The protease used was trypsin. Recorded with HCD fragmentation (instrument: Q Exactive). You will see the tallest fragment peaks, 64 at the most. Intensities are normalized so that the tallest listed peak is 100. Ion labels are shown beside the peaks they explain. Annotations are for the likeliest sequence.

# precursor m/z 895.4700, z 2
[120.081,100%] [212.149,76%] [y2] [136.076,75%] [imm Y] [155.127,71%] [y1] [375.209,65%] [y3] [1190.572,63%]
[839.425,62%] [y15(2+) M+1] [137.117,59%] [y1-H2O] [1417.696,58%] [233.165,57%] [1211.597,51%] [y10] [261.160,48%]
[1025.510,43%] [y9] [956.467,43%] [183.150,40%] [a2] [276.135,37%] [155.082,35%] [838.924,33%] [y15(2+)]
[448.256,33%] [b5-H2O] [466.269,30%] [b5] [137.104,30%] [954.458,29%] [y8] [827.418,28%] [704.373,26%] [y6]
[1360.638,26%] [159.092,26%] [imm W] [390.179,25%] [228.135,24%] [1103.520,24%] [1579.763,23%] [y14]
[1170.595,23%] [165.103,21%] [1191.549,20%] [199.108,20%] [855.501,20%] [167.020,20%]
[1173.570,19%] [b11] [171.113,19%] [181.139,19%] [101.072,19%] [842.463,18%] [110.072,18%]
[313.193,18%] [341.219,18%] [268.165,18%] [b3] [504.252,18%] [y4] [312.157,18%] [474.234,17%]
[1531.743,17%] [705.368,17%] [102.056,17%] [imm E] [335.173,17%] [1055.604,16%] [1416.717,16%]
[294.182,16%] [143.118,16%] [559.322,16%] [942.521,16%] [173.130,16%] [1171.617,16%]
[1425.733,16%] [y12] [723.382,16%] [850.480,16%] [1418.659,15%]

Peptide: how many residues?
Peptide length = 16 residues.

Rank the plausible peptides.
LPGPTLWASYSLEYGK(+8), 99%

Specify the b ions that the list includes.
b3, b5 and b11.

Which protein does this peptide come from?
Adenine phosphoribosyltransferase (APRT, P07741), residues 92 to 107.

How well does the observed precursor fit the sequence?
The calculated value is m/z 895.4662, and the resulting error is +4.3 ppm.

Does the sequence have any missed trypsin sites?
Missed cleavages: none.